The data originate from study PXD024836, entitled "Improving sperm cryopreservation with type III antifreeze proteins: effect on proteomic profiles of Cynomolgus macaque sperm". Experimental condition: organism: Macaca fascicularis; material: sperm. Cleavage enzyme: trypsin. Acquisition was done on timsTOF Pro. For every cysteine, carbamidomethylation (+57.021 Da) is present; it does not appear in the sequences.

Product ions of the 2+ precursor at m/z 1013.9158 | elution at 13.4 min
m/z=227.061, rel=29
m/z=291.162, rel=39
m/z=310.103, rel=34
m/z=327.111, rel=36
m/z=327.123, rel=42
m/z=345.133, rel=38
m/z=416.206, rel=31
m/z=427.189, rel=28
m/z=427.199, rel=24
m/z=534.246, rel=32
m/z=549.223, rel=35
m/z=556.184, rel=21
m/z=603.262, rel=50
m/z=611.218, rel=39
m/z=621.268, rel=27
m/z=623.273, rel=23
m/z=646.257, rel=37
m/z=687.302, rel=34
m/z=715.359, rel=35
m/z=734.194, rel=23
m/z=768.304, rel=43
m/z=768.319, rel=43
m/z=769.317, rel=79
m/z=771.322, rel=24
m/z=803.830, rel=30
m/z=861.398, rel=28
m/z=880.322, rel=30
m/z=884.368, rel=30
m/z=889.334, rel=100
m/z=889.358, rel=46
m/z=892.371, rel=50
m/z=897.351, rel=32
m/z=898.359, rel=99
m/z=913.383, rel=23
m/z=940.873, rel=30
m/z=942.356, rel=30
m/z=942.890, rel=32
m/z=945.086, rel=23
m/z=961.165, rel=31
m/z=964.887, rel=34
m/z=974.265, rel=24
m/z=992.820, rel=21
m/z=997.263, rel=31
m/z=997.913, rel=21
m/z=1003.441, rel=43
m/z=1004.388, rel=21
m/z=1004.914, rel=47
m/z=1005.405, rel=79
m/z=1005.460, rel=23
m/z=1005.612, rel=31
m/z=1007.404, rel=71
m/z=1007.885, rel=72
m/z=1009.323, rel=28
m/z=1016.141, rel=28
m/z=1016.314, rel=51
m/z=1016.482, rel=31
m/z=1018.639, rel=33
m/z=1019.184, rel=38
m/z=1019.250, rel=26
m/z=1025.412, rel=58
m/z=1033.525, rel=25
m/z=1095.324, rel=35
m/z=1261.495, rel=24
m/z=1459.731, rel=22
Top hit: DQTVSDNELQEM(ox)SDQGSK [0.90]
Modified residues: oxidation on M12
Calculated monoisotopic mass: 2025.8433 Da
Error: -13.0 ppm
Intensity explained: 33%
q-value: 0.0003
Observed mass: 2025.817 Da
Peptide ends: one end was not made by the enzyme
Assignments: {"1005.405": "p-NH3²⁺", "1007.404": "y9-H2O", "1025.412": "y9", "603.262": "y6-H2O", "892.371": "y16²⁺", "1004.914": "p-H2O²⁺", "889.358": "b8", "768.319": "y7", "327.123": "b3-H2O", "291.162": "y3", "345.133": "b3", "646.257": "b6", "534.246": "y5", "897.351": "y8", "880.322": "y8-NH3", "227.061": "b2-NH3", "427.189": "b4-NH3", "621.268": "y6"}